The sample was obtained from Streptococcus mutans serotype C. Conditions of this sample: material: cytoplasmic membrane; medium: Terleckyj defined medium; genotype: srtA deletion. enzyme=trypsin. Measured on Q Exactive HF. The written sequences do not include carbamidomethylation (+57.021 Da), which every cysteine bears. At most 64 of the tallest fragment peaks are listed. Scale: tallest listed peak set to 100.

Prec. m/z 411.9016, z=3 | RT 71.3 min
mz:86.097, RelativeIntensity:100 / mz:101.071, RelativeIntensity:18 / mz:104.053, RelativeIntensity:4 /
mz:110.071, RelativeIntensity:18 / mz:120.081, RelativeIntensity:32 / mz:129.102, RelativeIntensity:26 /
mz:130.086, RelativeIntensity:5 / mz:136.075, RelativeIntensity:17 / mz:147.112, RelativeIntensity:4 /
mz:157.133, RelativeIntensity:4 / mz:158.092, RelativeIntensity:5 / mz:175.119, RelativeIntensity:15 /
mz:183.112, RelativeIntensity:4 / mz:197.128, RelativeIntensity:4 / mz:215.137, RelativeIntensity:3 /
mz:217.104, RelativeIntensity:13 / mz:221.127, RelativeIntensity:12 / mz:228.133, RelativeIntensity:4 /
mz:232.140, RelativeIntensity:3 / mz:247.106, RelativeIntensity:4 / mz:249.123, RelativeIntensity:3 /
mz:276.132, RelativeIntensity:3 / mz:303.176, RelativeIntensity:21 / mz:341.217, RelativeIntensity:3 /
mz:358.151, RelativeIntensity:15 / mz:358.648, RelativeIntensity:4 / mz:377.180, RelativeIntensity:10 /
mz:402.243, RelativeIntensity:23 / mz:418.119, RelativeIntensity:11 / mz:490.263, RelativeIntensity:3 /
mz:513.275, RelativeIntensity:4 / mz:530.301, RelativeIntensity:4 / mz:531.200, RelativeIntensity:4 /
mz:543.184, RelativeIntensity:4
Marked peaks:
ion	m/z
y1	175.119
y2	232.140
y3	303.176
y4	402.243
y5	530.301
b2	249.123
b3	377.180
b4	490.263
y1-NH3	158.092
y5-NH3	513.275
a2	221.127
internal LT-H2O	197.128
internal LT	215.137
internal QV	228.133
internal FQ	276.132
imm. L/I	86.097
imm. Q	101.071
imm. F	120.081
Rank 1: TFQLLTQVAGR
Confidence: 0.99
Modifications: none; Chemical formula: C55H92N16O16; Theoretical neutral mass: 1232.6877 Da; Backbone bonds with an ion: 8 of 10; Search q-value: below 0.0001; Source protein: Replication restart protein PriA (priA, A0AAX1JZV9); Protein's organism: Streptococcus mutans